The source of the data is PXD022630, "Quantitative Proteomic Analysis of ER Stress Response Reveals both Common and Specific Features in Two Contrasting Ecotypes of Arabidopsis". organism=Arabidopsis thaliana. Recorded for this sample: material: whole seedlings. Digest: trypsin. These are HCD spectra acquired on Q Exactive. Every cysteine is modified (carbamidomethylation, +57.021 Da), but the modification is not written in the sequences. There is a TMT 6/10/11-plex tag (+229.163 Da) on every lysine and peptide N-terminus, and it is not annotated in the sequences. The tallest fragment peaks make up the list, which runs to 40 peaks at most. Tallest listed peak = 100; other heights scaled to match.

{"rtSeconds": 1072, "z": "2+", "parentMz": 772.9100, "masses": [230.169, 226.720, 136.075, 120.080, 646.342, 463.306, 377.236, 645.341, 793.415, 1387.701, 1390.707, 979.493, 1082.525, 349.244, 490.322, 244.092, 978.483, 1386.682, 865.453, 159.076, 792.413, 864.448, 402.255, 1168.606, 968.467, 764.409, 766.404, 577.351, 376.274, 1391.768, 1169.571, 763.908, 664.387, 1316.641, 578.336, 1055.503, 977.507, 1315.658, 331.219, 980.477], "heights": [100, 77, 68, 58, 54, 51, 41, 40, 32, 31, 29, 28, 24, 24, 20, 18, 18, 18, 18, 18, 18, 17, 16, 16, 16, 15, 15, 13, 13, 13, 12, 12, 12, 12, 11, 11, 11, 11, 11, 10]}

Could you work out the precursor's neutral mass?
Applying (m/z − 1.00728) × 2 yields 1543.805 Da.

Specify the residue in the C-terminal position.
K = lysine.

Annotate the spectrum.
120.080 is imm. F, 230.169 is whole tag, 349.244 is a1, 376.274 is y1, 377.236 is b1, 463.306 is y2, 490.322 is b2, 577.351 is b3, 578.336 is y3, 664.387 is b4, 763.908 is precursor-H2O++, 764.409 is precursor-NH3++, 968.467 is y7, 1055.503 is y8, 1082.525 is b8, 1168.606 is y9, 1169.571 is b9

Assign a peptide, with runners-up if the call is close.
  FLSSSSEDSK, 0.99

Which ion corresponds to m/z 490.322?
The identity of the m/z 490.322 peak is b2: the first 2 residues (FL), charge 1+.

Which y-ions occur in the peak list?
y1, y2, y3, y7, y8 and y9.

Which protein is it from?
Receptor-like protein kinase FERONIA (FER, Q9SCZ4), residues 63 to 72; the same sequence is also encoded elsewhere (other genes: 4).

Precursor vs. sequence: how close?
The calculated m/z comes out at 772.9141, for an error of -5.2 ppm.